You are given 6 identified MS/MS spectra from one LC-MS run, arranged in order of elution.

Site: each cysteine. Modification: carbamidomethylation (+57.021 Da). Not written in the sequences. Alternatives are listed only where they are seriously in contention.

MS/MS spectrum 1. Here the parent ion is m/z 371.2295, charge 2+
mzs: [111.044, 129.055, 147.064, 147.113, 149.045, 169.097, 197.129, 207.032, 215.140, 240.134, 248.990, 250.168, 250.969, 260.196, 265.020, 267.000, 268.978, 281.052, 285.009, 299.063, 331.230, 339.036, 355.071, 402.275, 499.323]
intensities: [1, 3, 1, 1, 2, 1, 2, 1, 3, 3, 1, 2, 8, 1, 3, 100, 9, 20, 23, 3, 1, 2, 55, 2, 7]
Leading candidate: ELPAALK
Assignment confidence: 0.90
Bonds covered: 5 of 6 | Taxon: Oryctolagus cuniculus
What each peak is: y5 = 499.323; a2 = 215.140; y4 = 402.275; y5++ = 250.168; y3 = 331.230; y2 = 260.196; y1 = 147.113

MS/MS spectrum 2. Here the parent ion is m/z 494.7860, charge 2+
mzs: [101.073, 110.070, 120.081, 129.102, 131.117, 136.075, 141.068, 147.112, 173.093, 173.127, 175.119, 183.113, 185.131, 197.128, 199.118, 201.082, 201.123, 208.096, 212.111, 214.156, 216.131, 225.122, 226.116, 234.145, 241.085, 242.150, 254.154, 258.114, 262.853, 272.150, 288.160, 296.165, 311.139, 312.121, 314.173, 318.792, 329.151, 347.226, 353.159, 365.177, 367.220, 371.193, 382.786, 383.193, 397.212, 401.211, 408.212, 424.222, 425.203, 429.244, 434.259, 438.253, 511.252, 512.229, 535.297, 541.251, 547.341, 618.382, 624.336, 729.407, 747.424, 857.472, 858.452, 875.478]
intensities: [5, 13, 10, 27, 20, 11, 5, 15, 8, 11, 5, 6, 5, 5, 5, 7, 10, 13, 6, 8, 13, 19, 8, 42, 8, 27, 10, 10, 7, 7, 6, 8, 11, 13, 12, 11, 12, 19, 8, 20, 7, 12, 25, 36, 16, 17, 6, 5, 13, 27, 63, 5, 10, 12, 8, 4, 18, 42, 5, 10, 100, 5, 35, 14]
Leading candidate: LQEAISISK
Assignment confidence: 0.90
Alternative assignments: LQETGLLSK (0.05)
Different peptides fit this precursor.
Bonds covered: 8 of 8 | Taxon: Oryctolagus cuniculus
What each peak is, assuming the first: y7 = 747.424; y4 = 434.259; y2 = 234.145; y6 = 618.382; y8-NH3 = 858.452; b2 = 242.150; y8-H2O++ = 429.244; y1-H2O = 129.102; b2-NH3 = 225.122; y3 = 347.226; y5 = 547.341; y1 = 147.112; y8 = 875.478; y2-H2O = 216.131; b4-NH3 = 425.203; internal EAI = 314.173; b3 = 371.193; internal IS-CO = 173.127; y7-H2O = 729.407; internal IS = 201.123; a2 = 214.156; internal IS-H2O = 183.113; b4-H2O = 424.222; b6-H2O = 624.336; y8++ = 438.253; y8-H2O = 857.472

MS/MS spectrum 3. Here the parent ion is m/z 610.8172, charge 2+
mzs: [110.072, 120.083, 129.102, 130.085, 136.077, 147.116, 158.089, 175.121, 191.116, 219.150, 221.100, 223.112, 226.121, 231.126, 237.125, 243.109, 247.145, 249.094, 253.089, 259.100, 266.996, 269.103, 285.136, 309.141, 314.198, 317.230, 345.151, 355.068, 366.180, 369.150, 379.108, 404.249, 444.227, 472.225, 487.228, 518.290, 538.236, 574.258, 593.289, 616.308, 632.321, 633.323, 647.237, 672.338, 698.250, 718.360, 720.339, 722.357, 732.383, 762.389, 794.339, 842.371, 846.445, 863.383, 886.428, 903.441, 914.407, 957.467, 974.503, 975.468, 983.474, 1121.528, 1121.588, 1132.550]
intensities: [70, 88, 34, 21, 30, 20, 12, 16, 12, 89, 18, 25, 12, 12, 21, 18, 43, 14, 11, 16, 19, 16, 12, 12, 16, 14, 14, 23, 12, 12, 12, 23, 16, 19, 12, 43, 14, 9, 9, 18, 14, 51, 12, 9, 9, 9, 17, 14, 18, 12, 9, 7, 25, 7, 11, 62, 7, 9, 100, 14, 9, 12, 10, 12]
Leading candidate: VFAGNVDNSGLK
Assignment confidence: 0.99
Bonds covered: 8 of 11
What each peak is: y10 = 974.503; a2 = 219.150; immonium F = 120.083; y9 = 903.441; y6 = 633.323; b2 = 247.145; y5 = 518.290; y1-H2O = 129.102; y8 = 846.445; y4 = 404.249; y1-NH3 = 130.085; y1 = 147.116; b5-NH3 = 472.225; internal AGN = 243.109; y7 = 732.383; y9-NH3 = 886.428; y10-NH3 = 957.467

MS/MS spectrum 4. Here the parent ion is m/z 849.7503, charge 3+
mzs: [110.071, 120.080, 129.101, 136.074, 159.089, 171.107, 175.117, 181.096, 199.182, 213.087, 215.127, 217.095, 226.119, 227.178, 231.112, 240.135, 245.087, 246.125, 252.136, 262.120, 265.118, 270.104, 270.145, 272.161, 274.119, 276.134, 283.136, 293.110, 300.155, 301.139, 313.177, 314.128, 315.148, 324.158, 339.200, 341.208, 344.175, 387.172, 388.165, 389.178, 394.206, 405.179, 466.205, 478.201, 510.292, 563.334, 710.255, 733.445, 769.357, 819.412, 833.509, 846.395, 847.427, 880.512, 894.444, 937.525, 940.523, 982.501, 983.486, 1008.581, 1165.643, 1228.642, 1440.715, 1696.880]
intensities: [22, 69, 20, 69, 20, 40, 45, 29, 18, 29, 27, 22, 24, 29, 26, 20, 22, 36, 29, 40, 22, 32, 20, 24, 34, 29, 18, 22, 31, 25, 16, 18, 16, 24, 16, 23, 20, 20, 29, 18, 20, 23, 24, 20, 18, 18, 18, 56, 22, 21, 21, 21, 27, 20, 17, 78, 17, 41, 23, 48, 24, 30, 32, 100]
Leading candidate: FNPTAVYENAPDGYAGFGLFQIR
Assignment confidence: 0.90
Bonds covered: 9 of 22 | Taxon: Oryctolagus cuniculus
What each peak is: y8 = 937.525; immonium F = 120.080; immonium Y = 136.074; y6 = 733.445; y9 = 1008.581; y1 = 175.117; b2 = 262.120; y13 = 1440.715; y11 = 1228.642; internal AGF = 276.134; internal PTA-H2O = 252.136; internal TAV = 272.161; internal PTA = 270.145; y7 = 880.512; y4 = 563.334

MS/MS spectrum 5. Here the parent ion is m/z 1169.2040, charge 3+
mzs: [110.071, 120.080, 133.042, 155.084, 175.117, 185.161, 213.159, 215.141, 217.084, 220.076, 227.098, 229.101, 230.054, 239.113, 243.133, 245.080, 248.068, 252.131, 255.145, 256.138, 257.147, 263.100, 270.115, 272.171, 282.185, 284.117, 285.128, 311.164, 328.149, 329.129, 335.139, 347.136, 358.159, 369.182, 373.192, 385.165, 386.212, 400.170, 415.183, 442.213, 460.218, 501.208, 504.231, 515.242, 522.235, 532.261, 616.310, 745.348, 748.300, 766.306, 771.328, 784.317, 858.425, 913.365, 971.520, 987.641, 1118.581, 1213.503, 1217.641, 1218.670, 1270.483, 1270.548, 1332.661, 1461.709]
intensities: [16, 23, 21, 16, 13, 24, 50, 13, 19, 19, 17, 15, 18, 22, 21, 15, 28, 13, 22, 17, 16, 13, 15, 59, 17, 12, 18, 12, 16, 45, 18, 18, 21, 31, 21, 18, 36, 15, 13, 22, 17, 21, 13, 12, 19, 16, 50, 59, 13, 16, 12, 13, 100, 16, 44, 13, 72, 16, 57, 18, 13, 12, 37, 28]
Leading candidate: LVCSVTDEDGPETHFDELEDVFLLETENPR
Assignment confidence: 0.90
Bonds covered: 14 of 29 | Taxon: Oryctolagus cuniculus
What each peak is: y7 = 858.425; y9 = 1118.581; y2 = 272.171; y6 = 745.348; y10 = 1217.641; b2 = 213.159; y5 = 616.310; internal VCS-H2O = 329.129; y8 = 971.520; y11 = 1332.661; y3 = 386.212; y3-NH3 = 369.182; y12 = 1461.709; internal CS = 248.068; a2 = 185.161; immonium F = 120.080; b4-H2O = 442.213; internal TH = 239.113; y2-NH3 = 255.145; b3 = 373.192; internal EL = 243.133; internal DEL = 358.159; internal THFD = 501.208; immonium C(cam) = 133.042; internal CS-CO = 220.076; internal VCS = 347.136; b4 = 460.218; internal PET = 328.149; immonium H = 110.071; internal FD = 263.100; y1 = 175.117

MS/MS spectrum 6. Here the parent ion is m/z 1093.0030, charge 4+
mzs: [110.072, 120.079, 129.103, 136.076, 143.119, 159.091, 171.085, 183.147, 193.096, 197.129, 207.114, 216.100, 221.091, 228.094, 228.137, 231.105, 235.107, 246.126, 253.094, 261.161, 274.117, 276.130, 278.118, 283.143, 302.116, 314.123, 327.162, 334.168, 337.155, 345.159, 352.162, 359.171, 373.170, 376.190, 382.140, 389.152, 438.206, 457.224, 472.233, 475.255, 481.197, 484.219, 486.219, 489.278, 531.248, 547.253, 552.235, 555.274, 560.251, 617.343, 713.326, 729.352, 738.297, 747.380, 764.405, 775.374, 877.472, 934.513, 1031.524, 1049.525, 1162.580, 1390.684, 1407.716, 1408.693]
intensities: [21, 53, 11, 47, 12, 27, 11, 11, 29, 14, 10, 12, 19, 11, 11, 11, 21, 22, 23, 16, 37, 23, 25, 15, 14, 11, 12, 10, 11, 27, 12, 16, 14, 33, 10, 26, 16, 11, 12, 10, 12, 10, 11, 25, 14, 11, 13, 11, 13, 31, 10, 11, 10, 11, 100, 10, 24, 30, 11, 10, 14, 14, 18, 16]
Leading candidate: GYGLSDWICLAYFTSGFNTAAVDHEADGSTNNGIFQINSR
Assignment confidence: 0.90
Bonds covered: 10 of 39 | Taxon: Oryctolagus cuniculus
What each peak is: y6 = 764.405; immonium F = 120.079; immonium Y = 136.076; internal DW-CO = 274.117; y3 = 376.190; y5 = 617.343; y8 = 934.513; a2 = 193.096; immonium W = 159.091; internal CLA = 345.159; b3 = 278.118; y4 = 489.278; y7 = 877.472; internal DH = 253.094; internal AY = 235.107; immonium H = 110.072; b2 = 221.091; y13 = 1407.716; internal IF = 261.161; y3-NH3 = 359.171; y10 = 1162.580; internal DW = 302.116; y13-NH3 = 1390.684; internal GLSD = 373.170; internal NT = 216.100; internal VDH = 352.162; y6-NH3 = 747.380; y9-NH3 = 1031.524; internal AY-CO = 207.114

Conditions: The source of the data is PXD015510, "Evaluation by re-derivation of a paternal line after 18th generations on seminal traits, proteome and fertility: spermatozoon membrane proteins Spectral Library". This one is from Oryctolagus cuniculus cuniculus. Sample conditions: strain: paternal line R; material: spermatozoa. Enzymatic digestion was performed using trypsin. The mass spectrometer was TripleTOF 5600.